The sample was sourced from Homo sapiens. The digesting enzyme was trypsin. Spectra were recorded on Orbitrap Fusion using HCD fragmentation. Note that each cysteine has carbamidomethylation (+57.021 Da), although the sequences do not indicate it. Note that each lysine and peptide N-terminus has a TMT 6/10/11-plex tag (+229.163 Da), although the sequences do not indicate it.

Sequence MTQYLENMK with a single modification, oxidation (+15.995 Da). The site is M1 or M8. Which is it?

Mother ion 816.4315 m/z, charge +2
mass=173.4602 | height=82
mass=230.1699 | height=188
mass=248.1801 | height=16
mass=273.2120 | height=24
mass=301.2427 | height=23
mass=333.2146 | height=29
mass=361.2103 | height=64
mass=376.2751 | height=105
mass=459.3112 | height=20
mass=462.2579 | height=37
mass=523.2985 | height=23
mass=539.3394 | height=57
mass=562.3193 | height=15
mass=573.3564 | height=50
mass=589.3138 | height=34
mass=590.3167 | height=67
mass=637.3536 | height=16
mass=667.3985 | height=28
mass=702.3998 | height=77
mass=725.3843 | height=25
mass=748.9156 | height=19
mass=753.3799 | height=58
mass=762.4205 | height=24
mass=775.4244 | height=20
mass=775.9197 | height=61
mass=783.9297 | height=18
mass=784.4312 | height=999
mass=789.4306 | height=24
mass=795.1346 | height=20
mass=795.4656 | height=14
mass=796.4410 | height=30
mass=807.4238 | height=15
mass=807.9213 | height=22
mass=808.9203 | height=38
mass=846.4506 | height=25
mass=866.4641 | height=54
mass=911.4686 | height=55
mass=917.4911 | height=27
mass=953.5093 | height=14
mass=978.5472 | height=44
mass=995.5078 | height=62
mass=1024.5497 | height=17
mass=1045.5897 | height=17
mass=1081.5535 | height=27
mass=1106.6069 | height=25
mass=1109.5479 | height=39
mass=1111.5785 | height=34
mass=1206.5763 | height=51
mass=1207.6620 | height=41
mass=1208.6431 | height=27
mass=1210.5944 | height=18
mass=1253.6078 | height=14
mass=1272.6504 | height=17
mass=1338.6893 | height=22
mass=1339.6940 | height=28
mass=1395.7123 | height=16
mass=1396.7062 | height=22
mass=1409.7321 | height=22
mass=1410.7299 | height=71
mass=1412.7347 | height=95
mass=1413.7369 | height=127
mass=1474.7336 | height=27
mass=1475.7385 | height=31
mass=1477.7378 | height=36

The modification is located at M8, i.e. MTQYLENM[+15.9949]K. Putting the modification on M8 matches b1+ at 361.2103, b3+ at 590.3167 and b6+ at 995.5078; putting it on M1 does not.

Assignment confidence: firm
Assigned peaks: 376.28 y1+, 637.35 y3+, 361.21 b1+, 462.26 b2+, 590.32 b3+, 753.38 b4+, 866.46 b5+, 995.51 b6+, 1109.55 b7+, 459.31 y2-CH4SO+, 573.36 y3-CH4SO+, 702.40 y4-CH4SO+, 978.55 y6-CH4SO+, 1106.61 y7-CH4SO+, 333.21 a1+, 562.32 a3+, 725.38 a4+, 1081.55 a7+, 784.43 precursor-CH4SO++, 807.42 precursor-H2O++, 807.92 precursor-NH3++, 230.17 tag ion